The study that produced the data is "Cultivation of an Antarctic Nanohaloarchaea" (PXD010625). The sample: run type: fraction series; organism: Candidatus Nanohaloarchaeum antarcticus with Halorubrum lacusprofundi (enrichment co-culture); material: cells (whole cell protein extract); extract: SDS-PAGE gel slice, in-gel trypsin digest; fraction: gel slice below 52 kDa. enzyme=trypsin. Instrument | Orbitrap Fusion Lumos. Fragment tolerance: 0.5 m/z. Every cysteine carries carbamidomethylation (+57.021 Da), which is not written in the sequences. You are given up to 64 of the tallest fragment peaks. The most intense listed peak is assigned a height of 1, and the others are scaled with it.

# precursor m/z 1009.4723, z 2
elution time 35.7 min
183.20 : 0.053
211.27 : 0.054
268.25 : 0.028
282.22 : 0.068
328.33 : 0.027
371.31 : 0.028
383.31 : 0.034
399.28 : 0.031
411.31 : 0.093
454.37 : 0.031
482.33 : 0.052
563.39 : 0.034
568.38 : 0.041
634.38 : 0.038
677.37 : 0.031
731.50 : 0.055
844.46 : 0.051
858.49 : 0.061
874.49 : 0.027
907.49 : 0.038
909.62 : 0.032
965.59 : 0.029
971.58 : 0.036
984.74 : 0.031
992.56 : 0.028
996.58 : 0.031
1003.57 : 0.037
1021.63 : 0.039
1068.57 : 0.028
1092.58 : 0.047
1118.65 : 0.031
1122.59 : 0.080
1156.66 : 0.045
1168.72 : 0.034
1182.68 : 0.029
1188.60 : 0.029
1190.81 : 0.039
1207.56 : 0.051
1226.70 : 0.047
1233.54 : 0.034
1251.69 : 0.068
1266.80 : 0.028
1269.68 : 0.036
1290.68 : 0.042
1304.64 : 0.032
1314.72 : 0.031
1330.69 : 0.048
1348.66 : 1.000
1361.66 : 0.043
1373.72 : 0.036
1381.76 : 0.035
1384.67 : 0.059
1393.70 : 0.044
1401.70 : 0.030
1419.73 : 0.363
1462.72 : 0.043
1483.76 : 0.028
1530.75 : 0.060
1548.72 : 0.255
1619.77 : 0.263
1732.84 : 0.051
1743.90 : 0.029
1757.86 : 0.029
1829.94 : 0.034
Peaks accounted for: 568.38 = y4 | 731.50 = y5 +Y | 844.46 = y6 +L | 1122.59 = y8 +DY | 1251.69 = y9 +E | 1348.66 = y10 +P | 1419.73 = y11 +A | 1548.72 = y12 +E | 1619.77 = y13 +A | 1732.84 = y14 +L | 1829.94 = y15 +P | 399.28 = b4 | 1233.54 = y9-H2O | 1330.69 = y10-H2O | 1401.70 = y11-H2O | 1530.75 = y12-H2O | 268.25 = b3-H2O | 1156.66 = b11-H2O | 1269.68 = b12-H2O | 371.31 = a4
Rank 1: STPLAEAPEDYLYTYER, firm
Elemental formula: C91H132N20O32
Share of listed intensity explained: 60%
Bonds covered: 11 of 16
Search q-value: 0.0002
Order taken from the database: S1-T2, D10-Y11, T14-R17